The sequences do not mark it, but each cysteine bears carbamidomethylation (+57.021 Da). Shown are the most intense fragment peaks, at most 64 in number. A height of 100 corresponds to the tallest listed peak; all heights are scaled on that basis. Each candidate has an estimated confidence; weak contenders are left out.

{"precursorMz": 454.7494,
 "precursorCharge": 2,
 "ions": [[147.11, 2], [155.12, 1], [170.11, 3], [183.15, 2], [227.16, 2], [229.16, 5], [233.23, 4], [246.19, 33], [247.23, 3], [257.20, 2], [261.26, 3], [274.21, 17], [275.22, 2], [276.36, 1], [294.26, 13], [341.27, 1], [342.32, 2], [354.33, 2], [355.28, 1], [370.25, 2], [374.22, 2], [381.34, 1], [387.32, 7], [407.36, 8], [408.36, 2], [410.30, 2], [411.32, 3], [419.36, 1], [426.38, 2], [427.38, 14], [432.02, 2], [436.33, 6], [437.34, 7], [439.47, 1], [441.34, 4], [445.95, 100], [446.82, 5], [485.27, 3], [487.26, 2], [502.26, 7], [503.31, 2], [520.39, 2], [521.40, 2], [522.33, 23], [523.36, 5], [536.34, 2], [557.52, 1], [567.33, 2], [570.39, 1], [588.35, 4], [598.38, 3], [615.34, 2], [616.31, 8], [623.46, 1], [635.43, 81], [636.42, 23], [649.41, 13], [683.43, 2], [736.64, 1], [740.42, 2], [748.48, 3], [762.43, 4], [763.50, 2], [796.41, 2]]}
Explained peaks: 294.26: y2, 407.36: y3, 522.33: y4, 635.43: y5, 748.48: y6, 274.21: b2, 387.32: b3, 502.26: b4, 615.34: b5, 762.43: b6, 246.19: a2, 445.95: prec-H2O²⁺, 408.36: y3+i, 503.31: b4+i, 523.36: y4+i, 636.42: y5+i, 763.50: b6+i
Proposed peptide: CLIDIFK (confidence 0.99)
Mods: only the fixed ones; Formula: C42H69N9O11S; Monoisotopic mass: 907.4837 Da; Precursor mass error: +0.6 ppm; Share of listed intensity explained: 70%; Bond coverage: 6 of 6; Protein: BTB domain-containing protein (A0A8W8JZV6); Neutral mass: 907.484 Da; Order not shown by the fragments: none

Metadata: Derived from Magallana gigas. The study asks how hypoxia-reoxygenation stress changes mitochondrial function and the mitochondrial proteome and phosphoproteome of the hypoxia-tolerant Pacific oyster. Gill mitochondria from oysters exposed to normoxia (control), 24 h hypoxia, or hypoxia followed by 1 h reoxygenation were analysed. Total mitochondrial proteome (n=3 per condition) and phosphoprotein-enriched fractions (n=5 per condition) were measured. Recorded for this sample: material: gill mitochondria; extract: phosphoprotein-enriched mitochondrial proteins. Digestion of the proteins employed trypsin. MS2 resolution: low (0.5 m/z tolerance).